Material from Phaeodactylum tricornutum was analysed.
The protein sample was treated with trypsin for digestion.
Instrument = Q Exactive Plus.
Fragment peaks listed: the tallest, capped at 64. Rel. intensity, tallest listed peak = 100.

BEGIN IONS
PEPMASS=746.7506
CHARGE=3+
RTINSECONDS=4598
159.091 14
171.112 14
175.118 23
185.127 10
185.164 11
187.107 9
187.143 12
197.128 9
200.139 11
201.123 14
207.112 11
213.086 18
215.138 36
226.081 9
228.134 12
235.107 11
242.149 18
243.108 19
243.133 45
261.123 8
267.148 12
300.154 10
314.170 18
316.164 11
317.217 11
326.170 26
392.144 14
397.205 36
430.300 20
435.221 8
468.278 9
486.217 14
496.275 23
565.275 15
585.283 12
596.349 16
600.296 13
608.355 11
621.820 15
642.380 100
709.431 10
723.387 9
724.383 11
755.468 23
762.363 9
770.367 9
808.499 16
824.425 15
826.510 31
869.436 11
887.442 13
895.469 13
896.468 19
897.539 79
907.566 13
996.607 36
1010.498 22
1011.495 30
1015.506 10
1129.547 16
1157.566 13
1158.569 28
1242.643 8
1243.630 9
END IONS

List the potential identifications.
LEASQASTVQNLVAAIPDLAVK, 99%

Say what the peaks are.
317.217: y3+, 430.300: y4+, 642.380: y6+, 755.468: y7+, 826.510: y8+, 897.539: y9+, 996.607: y10+, 243.133: b2+, 314.170: b3+, 600.296: b6+, 887.442: b9+, 1015.506: b10+, 1129.547: b11+, 1242.643: b12+, 808.499: y8-H2O+, 770.367: b8-H2O+, 869.436: b9-H2O+, 215.138: a2+, 171.112: VA internal, 185.127: AI internal, 200.139: VQ-CO internal, 201.123: TV internal, 213.086: PD internal, 228.134: VQ internal, 242.149: VAA internal, 243.108: QN internal, 300.154: DLA internal, 326.170: IPD internal, 397.205: AIPD internal, 496.275: PDLAV internal

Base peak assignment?
Assignment for m/z 642.380: y6+, i.e. the last 6 residues (PDLAVK), charge 1+.

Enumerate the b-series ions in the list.
b2, b3, b6, b9, b10, b11 and b12.

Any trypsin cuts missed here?
No.